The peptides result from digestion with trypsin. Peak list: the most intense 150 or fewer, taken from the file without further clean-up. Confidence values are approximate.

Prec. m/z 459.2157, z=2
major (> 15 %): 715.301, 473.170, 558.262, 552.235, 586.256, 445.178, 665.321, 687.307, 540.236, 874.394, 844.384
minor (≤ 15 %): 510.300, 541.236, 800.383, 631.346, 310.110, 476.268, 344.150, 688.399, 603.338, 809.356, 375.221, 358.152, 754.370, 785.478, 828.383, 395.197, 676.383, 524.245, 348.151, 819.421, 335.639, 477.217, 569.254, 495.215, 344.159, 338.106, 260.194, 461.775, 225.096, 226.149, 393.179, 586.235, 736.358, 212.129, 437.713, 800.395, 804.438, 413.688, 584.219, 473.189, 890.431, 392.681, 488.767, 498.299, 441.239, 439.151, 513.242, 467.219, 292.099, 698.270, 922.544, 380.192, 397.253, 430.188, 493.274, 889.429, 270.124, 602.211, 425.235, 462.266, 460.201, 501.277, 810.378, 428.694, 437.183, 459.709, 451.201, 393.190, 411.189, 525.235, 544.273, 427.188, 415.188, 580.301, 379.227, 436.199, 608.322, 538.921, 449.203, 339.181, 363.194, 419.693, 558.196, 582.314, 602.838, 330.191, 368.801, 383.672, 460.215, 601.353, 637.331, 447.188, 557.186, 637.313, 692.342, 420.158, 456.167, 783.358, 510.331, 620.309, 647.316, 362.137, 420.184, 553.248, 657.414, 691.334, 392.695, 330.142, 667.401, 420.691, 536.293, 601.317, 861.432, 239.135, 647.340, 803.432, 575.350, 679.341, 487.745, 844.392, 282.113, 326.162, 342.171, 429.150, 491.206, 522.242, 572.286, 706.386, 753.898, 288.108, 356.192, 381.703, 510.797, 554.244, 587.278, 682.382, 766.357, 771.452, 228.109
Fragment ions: y5 = 582.314, y7 +GD = 754.370, b4 = 473.170, b5 +I = 586.256, b6 +E = 715.301, b6²⁺ = 358.152, b7 +L = 828.383, y6-H2O = 679.341, y7-H2O = 736.358, b7-H2O = 810.378, a4 = 445.178, a5 = 558.262, a6 = 687.307, a7 = 800.383, int. GDH = 310.110, int. HIE = 380.192, int. HIEL = 493.274, int. DHIE = 495.215
Proposed peptide: YGDHIELA
Match probability: 0.99
Other candidates: none
Modifications: none
Molecular formula: C41H60N10O14
Monoisotopic mass: 916.4290 Da
Bond coverage: 6 of 7
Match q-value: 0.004
Precursor neutral mass: 916.417 Da
Cleavage: one end was not made by the enzyme